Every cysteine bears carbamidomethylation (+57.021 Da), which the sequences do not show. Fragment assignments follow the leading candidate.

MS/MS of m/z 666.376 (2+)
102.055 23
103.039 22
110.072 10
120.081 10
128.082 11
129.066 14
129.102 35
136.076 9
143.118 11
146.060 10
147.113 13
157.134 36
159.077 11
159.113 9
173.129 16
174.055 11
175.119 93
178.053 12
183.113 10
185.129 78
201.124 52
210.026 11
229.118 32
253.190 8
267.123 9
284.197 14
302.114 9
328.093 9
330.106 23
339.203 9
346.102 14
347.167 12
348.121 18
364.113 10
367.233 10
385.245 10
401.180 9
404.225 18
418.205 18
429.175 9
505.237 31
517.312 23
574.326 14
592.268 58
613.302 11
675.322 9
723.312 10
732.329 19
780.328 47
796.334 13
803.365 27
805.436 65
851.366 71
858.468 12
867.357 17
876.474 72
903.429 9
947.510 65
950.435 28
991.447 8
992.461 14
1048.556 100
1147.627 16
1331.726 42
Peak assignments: 175.12: y(1) +R | 805.44: y(7) | 876.47: y(8) +A | 947.51: y(9) +A | 1048.56: y(10) +T | 1147.63: y(11) +V | 185.13: b(2) +AL | 284.20: b(3) +V | 385.25: b(4) +T | 858.47: y(8)-H2O | 367.23: b(4)-H2O | 157.13: a(2)
Ranked matches:
1. ALVTAAGTCAIKR | 0.99
Modifications: only the fixed ones
Monoisotopic mass: 1330.7391 Da
Bonds covered: 6 of 12
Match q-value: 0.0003
Protein match: Ribosome biogenesis ATPase RIX7 (RIX7, Q07844)
Location: 419-431
Species: Saccharomyces cerevisiae
Observed mass: 1330.737 Da

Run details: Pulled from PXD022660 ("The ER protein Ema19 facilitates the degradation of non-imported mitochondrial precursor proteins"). Species in the dataset: Chlamydomonas reinhardtii and Saccharomyces cerevisiae. The sample: material: cell lysate; medium: full medium with 2% glucose; extract: GFP-Trap co-immunoprecipitation, on-bead tryptic digest. Peptides were produced with trypsin as the protease. The peptides were measured on Q Exactive HF. Where isotope peaks gave a fragment's charge, it was converted to its singly charged m/z.